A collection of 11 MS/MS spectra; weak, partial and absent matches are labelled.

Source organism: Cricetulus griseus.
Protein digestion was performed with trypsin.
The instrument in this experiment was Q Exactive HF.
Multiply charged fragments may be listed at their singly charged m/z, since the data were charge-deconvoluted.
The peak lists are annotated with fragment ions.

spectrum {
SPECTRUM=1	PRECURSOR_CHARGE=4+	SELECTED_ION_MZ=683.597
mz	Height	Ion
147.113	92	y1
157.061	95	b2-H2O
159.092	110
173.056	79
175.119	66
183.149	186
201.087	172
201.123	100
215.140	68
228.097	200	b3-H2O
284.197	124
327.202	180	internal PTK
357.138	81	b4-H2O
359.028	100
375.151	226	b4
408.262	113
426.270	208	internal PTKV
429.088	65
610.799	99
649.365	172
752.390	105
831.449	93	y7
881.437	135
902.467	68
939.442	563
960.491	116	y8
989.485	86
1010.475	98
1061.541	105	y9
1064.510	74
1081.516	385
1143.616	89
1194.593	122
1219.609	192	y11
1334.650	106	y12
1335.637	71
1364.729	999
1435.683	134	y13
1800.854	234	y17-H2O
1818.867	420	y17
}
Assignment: SSAEIPTKVPSAQTN[Deamidated]GTTEEQVEAKK - probable
Monoisotopic mass: 2730.3559 Da
Measured neutral mass: 2730.359 Da

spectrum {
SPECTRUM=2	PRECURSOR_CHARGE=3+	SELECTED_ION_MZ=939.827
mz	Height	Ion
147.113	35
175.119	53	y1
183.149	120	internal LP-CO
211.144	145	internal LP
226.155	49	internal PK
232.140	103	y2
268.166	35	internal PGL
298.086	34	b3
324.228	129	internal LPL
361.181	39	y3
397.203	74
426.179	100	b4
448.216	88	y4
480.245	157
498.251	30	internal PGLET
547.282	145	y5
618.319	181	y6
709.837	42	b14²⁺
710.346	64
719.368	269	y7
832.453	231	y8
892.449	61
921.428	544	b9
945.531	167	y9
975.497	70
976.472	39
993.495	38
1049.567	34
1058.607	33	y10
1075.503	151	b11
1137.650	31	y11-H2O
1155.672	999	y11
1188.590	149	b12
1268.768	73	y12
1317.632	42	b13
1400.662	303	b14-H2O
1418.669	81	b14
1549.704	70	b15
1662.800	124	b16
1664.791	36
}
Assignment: C[Pyro-carbamidomethyl]GPKPPPGFPGLETMLPLLLTAVSEGR - likely
Measured neutral mass: 2816.459 Da

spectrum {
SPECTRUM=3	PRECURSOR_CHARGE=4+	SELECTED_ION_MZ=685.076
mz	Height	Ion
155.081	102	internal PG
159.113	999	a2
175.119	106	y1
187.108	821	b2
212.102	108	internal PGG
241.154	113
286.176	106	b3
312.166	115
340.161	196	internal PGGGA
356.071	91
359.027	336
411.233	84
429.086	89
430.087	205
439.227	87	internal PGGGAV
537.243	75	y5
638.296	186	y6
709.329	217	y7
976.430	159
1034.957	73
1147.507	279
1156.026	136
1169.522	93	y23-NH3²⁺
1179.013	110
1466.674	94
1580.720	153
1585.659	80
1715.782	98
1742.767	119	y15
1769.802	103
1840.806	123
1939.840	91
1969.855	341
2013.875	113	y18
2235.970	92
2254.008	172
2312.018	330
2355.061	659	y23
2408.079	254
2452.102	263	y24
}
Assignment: SVVPGGGAVEAALSIYLENYATSMGSR with a calcium ion in place of two protons (+37.947 Da); the site is not settled - possible
Measured neutral mass: 2736.275 Da

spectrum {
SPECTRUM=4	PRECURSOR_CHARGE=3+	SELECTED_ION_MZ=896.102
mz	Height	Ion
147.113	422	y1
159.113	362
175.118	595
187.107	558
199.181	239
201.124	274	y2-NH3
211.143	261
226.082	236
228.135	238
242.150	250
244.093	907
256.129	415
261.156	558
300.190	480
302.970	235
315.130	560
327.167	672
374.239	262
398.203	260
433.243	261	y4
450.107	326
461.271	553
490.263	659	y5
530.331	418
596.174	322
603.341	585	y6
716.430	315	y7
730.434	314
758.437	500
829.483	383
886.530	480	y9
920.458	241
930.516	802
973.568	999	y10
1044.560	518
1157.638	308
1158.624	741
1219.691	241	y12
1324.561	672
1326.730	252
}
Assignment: TETC[Carbamidomethyl]EDGVSDLVC[Carbamidomethyl]FVSGLLLGTNAK with an M+1 precursor - probable
Monoisotopic mass: 2684.2673 Da
Measured neutral mass: 2685.284 Da (M+1 peak)

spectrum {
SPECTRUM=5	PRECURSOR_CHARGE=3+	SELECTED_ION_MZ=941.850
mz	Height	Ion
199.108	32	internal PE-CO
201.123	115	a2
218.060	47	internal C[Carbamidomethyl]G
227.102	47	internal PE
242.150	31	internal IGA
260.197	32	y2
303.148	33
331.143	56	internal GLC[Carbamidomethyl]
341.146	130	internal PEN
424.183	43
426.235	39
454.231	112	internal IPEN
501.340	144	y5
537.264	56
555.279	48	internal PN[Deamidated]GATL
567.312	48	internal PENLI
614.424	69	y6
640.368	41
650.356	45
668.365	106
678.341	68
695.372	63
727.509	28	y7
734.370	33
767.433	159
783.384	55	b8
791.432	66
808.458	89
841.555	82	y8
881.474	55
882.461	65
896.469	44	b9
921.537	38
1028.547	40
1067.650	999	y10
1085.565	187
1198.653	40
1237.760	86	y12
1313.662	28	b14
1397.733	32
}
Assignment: DIPN[Deamidated]GATLLVGGFGLC[Carbamidomethyl]GIPENLIGALLK - likely
Measured neutral mass: 2822.528 Da

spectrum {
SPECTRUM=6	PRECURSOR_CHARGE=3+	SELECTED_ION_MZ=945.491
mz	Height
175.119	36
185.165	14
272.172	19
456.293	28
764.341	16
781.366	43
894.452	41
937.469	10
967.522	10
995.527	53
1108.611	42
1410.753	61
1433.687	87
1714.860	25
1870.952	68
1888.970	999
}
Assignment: not identified
Measured neutral mass: 2833.451 Da

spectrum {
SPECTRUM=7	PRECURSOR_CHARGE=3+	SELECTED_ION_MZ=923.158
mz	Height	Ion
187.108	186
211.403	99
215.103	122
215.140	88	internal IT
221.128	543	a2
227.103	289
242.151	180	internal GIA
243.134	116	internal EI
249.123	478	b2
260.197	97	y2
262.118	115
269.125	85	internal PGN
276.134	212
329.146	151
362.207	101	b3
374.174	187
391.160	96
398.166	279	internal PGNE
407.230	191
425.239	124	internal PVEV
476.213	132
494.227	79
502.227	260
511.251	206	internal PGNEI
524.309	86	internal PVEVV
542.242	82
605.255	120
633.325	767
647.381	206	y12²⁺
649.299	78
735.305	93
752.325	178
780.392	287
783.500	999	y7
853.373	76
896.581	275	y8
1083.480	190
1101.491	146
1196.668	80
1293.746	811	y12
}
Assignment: TFITSDFM[Oxidation]TGIAATPGNEIPVEVVLK with an M+1 precursor - probable
Monoisotopic mass: 2765.4197 Da
Measured neutral mass: 2766.452 Da (M+1 peak)

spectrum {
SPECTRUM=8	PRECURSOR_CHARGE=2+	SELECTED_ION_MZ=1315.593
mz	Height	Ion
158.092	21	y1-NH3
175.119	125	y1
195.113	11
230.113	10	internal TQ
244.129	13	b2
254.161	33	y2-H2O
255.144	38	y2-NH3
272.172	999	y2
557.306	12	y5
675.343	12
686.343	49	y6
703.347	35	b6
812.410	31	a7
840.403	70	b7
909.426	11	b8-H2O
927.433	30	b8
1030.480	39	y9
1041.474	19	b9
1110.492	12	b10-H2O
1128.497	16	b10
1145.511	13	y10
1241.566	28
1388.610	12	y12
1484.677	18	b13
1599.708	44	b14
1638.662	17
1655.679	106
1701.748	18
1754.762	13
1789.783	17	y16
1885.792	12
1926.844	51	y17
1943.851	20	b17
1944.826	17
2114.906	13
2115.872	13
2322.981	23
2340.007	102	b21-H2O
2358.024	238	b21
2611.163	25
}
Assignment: KDTQMVHSNSLNEDTQDELGDPR with an M+1 precursor - confident
Monoisotopic mass: 2628.1722 Da
Measured neutral mass: 2629.171 Da (M+1 peak)

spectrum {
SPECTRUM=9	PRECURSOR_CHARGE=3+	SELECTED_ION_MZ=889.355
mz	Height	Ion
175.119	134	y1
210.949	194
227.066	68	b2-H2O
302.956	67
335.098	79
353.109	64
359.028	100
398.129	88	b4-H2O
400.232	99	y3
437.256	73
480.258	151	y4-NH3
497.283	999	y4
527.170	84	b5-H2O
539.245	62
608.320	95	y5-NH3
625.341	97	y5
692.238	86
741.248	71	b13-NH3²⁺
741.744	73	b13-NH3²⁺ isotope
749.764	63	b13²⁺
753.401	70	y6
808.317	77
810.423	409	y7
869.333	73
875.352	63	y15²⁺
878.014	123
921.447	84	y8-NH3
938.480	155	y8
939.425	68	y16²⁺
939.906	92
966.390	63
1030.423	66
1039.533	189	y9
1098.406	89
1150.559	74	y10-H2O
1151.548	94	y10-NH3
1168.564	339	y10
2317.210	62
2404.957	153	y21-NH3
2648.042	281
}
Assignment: EDGNEEDKENQGDETQGQQPPQR plus a potassium ion in place of a proton (+37.956 Da), site not determined - probable
Measured neutral mass: 2665.043 Da

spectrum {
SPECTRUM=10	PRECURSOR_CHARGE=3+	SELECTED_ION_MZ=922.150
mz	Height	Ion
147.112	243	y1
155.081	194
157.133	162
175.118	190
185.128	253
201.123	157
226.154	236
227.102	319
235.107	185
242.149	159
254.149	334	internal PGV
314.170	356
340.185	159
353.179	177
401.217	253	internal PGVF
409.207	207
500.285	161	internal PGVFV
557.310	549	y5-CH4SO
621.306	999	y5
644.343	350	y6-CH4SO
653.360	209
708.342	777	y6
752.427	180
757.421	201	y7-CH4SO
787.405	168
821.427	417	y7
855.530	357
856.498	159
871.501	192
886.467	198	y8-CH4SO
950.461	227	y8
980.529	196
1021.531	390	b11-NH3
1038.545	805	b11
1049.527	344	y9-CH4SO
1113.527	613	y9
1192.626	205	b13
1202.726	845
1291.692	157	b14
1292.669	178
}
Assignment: VANGLLGDQGLPGVFVLYELSPMM[Oxidation]VK with an M+1 precursor - possible; alternatively VAN[Deamidated]GLLGDQGLPGVFVLYELSPMM[Oxidation]VK - unlikely
Measured neutral mass: 2763.428 Da (M+1 peak)

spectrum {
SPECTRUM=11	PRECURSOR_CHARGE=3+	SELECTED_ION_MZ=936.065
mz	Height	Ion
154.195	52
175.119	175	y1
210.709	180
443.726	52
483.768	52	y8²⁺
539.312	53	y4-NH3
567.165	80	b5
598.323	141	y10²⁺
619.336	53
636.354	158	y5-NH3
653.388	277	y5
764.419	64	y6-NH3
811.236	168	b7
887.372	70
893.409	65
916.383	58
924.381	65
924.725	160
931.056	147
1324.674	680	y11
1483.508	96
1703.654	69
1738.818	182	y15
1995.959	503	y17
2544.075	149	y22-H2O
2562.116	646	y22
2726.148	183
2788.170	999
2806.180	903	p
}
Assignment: EDGNEEDKENQGDETQGQQPPQRR, carrying a sodium ion in place of a proton (+21.982 Da) at an undetermined site - possible
Measured neutral mass: 2805.173 Da